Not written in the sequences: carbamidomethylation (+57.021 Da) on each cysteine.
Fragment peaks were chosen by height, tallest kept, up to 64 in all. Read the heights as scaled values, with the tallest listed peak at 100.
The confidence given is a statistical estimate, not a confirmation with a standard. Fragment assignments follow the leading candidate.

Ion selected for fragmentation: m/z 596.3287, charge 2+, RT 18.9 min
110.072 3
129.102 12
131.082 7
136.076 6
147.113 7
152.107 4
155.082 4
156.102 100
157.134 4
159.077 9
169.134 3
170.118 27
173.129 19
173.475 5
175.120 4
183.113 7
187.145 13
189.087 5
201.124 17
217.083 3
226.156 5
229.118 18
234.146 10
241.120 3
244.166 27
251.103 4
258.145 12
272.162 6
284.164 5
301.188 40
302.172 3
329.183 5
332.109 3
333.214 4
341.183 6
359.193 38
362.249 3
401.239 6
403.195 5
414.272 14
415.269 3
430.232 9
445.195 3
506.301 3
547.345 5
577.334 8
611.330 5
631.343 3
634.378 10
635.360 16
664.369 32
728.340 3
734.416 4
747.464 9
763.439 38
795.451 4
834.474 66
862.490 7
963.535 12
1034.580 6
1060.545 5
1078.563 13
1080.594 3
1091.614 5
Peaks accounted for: b2 at 229.12 | a2 at 201.12 | y9 at 1078.56 | y8 at 963.54 | y1-H2O at 129.10 | y5 at 634.38 | y2 at 234.15 | y6 at 747.46 | y1 at 147.11 | y7 at 862.49 | y4 at 547.35 | y9-H2O at 1060.55 | y3 at 333.21 | a3 at 302.17 | b4 at 445.20
Best candidate: IDTDLSK(+86.04)VSK - 90%
PTMs: hydroxyisobutyrylation on K7
Monoisotopic mass: 1190.6394 Da
Precursor mass error: +2.9 ppm
Explained intensity: 18%
Bonds covered: 9 of 9
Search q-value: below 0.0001
Source protein: Succinate dehydrogenase [ubiquinone] iron-sulfur subunit, mitochondrial (Sdhb, Q9CQA3)
Protein positions: 119-128
Order taken from the database: none

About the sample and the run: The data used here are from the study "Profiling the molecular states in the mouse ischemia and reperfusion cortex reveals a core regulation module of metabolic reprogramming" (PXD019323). Sample origin: Mus musculus. Peptides were produced with trypsin as the protease. The instrument in this experiment was Q Exactive Plus; ions were fragmented by HCD.